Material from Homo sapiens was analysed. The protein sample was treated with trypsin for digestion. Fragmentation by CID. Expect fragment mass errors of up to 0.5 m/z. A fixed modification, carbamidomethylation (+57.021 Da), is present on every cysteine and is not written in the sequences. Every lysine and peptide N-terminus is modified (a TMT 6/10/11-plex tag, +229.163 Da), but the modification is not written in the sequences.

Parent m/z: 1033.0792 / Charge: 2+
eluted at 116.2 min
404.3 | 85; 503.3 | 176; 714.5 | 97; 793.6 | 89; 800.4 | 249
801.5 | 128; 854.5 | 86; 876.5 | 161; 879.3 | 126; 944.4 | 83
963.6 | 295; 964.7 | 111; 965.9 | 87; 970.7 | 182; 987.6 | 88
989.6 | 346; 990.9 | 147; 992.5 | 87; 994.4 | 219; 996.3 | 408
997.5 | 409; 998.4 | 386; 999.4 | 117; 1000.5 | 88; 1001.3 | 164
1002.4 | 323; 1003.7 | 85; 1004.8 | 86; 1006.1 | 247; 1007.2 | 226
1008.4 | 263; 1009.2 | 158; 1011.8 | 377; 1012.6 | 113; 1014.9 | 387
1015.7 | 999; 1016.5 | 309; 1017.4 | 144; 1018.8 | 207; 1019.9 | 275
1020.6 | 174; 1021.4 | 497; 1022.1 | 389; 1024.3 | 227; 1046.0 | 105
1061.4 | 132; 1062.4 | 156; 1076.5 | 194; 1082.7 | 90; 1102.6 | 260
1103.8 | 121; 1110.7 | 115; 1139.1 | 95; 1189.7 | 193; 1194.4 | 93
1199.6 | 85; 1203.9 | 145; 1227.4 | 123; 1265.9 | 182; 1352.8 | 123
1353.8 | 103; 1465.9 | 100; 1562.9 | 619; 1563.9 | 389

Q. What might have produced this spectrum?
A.
#1 SSVPLYLIYPSVENVR (confidence 0.99)

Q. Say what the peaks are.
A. y7 (800.4), y8 (963.6), y9 (1076.5), y10 (1189.7), y11 (1352.8), y12 (1465.9), y13 (1562.9), b2 (404.3), b3 (503.3), b6 (876.5), b7 (989.6), b8 (1102.6), parent-H2O 2+ (1024.3), y7 iso1 (801.5), y8 iso1 (964.7), b8 iso1 (1103.8), y11 iso1 (1353.8), y13 iso1 (1563.9)

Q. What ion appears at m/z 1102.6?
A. The ion observed at m/z 1102.6 is b8. It represents the first 8 residues (SSVPLYLI), charge 1+.